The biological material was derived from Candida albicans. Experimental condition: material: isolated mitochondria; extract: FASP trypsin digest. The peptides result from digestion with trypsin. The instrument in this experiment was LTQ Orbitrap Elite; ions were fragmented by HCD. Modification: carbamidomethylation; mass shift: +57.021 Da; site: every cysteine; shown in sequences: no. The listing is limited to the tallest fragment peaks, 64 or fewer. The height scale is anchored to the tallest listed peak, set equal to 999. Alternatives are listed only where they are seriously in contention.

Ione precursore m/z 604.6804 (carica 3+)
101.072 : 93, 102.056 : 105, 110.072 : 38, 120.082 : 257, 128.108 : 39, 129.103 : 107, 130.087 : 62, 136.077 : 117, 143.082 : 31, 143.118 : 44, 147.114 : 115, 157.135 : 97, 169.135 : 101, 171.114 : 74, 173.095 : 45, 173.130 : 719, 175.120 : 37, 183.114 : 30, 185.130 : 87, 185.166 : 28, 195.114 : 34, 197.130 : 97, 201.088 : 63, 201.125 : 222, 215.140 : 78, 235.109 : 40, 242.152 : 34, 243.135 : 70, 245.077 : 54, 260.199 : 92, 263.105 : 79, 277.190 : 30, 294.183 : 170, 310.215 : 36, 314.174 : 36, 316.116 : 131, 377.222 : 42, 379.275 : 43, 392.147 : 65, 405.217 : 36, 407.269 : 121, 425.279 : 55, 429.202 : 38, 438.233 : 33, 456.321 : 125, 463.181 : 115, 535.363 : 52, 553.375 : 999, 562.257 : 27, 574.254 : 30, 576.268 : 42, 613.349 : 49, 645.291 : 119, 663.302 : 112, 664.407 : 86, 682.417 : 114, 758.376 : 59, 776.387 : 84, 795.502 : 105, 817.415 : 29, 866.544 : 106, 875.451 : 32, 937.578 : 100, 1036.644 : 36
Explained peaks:
| m/z | ion |
|---|---|
| 147.114 | y1 +K |
| 260.199 | y2 +I |
| 456.321 | y4 +PV |
| 553.375 | y5 +P |
| 277.190 | y5^2 |
| 682.417 | y6 +E |
| 795.502 | y7 +L |
| 866.544 | y8 +A |
| 937.578 | y9 +A |
| 1036.644 | y10 +V |
| 201.125 | b2 +TV |
| 663.302 | b6 |
| 776.387 | b7 +I |
| 875.451 | b8 +V |
| 129.103 | y1-18 |
| 130.087 | y1-17 |
| 664.407 | y6-18 |
| 183.114 | b2-18 |
| 574.254 | b5-18 |
| 645.291 | b6-18 |
| 758.376 | b7-18 |
| 173.130 | a2 |
| 143.082 | internal AA |
| 143.118 | internal VA-28 |
| 157.135 | internal AI-28 |
| 169.135 | internal PV-28 |
| 171.114 | internal VA |
| 173.095 | internal EA-28 |
| 185.130 | internal AI |
| 195.114 | internal PP |
| 197.130 | internal PV |
| 201.088 | internal EA |
| 215.140 | internal LE-28 |
| 235.109 | internal FD-28 |
| 242.152 | internal VAA |
| 243.135 | internal LE |
| 245.077 | internal DE |
| 263.105 | internal FD |
| 294.183 | internal PPV |
| 310.215 | internal PVI |
| 314.174 | internal EAI |
| 316.116 | internal DEA |
| 392.147 | internal FDE |
| 407.269 | internal PPVI |
| 429.202 | internal DEAI |
| 102.056 | immonium E |
| 120.082 | immonium F |
Best match: TVFDEAIVAALEPPVIK
Reliability: confident
Calculated monoisotopic mass: 1811.0081 Da | Precursor mass error: +6.2 ppm | Intensity explained: 86% | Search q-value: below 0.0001 | Observed mass: 1811.019 Da | Stretches of unproven order: T1-V2, F3-A6, P14-V15